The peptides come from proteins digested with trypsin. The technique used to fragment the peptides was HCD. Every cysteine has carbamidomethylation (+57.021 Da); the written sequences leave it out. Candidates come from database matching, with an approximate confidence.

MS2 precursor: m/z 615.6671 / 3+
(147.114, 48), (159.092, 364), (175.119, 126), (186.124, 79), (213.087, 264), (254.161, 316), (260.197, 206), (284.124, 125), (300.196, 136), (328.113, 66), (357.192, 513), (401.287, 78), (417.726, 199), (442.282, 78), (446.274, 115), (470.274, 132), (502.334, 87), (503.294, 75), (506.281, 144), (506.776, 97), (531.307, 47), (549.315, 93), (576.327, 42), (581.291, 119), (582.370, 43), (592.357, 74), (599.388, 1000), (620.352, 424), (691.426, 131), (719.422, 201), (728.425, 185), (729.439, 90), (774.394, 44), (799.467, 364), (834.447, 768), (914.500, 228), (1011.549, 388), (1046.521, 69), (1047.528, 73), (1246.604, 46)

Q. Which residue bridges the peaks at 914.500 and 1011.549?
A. The spacing of 97.049 matches proline (P), whose residue mass is 97.053.

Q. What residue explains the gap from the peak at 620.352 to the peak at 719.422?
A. The observed gap, 99.070, agrees with the residue mass of valine (V), 99.068.

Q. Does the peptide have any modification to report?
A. None.

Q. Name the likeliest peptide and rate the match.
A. PRPPTAVDPDAEPTLLR
Posterior probability: 99%

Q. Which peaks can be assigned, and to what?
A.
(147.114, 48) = ?, (159.092, 364) = ?, (175.119, 126) = y1, (186.124, 79) = ?, (213.087, 264) = internal DP, (254.161, 316) = b2, (260.197, 206) = ?, (284.124, 125) = internal PDA, (300.196, 136) = y5++, (328.113, 66) = internal DPD, (357.192, 513) = ?, (401.287, 78) = y3, (417.726, 199) = b8++, (442.282, 78) = ?, (446.274, 115) = ?, (470.274, 132) = ?, (502.334, 87) = y4, (503.294, 75) = ?, (506.281, 144) = y9++, (506.776, 97) = ?, (531.307, 47) = b5-H2O, (549.315, 93) = b5, (576.327, 42) = ?, (581.291, 119) = internal PPTAVD, (582.370, 43) = ?, (592.357, 74) = a6, (599.388, 1000) = y5, (620.352, 424) = b6, (691.426, 131) = a7, (719.422, 201) = b7, (728.425, 185) = y6, (729.439, 90) = ?, (774.394, 44) = ?, (799.467, 364) = y7, (834.447, 768) = b8, (914.500, 228) = y8, (1011.549, 388) = y9, (1046.521, 69) = b10, (1047.528, 73) = b10 M+1, (1246.604, 46) = b12

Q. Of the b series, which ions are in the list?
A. b2, b5, b6, b7, b8, b10 and b12.